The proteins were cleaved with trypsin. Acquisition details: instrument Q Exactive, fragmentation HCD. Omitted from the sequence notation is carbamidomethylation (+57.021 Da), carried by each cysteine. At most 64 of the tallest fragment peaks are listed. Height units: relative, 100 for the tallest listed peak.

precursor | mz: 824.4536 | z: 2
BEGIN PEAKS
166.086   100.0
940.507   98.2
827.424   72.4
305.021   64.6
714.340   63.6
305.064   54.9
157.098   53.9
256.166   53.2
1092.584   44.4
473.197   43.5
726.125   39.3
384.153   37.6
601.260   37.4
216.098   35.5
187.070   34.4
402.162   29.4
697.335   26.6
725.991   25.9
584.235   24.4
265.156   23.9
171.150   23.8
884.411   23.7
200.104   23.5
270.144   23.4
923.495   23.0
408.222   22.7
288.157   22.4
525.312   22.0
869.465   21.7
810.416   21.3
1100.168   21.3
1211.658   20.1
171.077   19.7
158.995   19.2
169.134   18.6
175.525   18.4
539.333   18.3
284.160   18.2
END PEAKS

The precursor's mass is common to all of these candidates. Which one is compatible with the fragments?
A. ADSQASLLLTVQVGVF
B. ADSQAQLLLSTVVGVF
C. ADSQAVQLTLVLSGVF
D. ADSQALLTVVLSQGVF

B
Matching b and y ions: 5 for A, 9 for B, 5 for C and 5 for D.

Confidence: secure
Fragment annotation:
157.098 → internal VG
166.086 → y1
187.070 → b2
200.104 → internal QA
216.098 → internal SQ
256.166 → internal VVG
265.156 → y2
270.144 → internal STV-H2O
288.157 → internal STV
384.153 → b4-H2O
402.162 → b4
473.197 → b5
584.235 → b6-NH3
601.260 → b6
714.340 → b7
827.424 → b8
940.507 → b9